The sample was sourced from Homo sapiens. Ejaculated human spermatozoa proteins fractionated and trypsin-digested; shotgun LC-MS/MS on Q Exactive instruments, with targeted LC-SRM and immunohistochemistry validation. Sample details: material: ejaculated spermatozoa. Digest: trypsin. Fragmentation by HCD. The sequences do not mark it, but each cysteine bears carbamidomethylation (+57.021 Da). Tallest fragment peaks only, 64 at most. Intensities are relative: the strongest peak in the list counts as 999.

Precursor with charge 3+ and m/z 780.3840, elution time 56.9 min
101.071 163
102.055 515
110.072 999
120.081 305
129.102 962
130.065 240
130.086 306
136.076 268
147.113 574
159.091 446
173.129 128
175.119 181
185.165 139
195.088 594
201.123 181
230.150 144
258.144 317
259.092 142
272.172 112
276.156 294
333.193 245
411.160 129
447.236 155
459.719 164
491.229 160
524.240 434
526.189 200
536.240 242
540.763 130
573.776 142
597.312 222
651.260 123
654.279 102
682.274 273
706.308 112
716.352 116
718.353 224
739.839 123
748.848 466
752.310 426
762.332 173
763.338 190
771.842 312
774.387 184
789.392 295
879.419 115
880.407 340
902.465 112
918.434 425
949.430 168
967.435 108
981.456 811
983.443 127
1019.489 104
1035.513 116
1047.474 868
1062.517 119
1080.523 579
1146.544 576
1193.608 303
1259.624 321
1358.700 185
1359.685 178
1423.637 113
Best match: EREVGFAEEVLVTKTDMEEK [0.99]
Modified residues: none | Elemental formula: C100H163N25O37S | Calculated mass: 2338.1362 Da | Precursor error: -2.6 ppm | Protein match: Cilia- and flagella-associated protein 57 (CFAP57, Q96MR6) | Species: Homo sapiens | Precursor neutral mass: 2338.130 Da
Peak labels: 102.055 [a1]; 120.081 [Imm-F]; 129.102 [y1-18]; 130.086 [y1-17]; 147.113 [y1]; 173.129 [internal VT-28]; 201.123 [internal VT]; 230.150 [internal TK]; 258.144 [y2-18]; 259.092 [internal EE]; 276.156 [y2]; 459.719 [b8(2+)]; 491.229 [y8(2+)]; 524.240 [b9(2+)]; 536.240 [y4]; 540.763 [y9(2+)]; 573.776 [b10(2+)]; 597.312 [y10(2+)]; 651.260 [y5]; 718.353 [b6]; 752.310 [y6]; 774.387 [precursor-18(3+)]; 789.392 [b7]; 880.407 [y7]; 902.465 [b16(2+)]; 918.434 [b8]; 981.456 [y8]; 1047.474 [b9]; 1062.517 [y9-18]; 1080.523 [y9]; 1146.544 [b10]; 1193.608 [y10]; 1259.624 [b11]; 1358.700 [b12]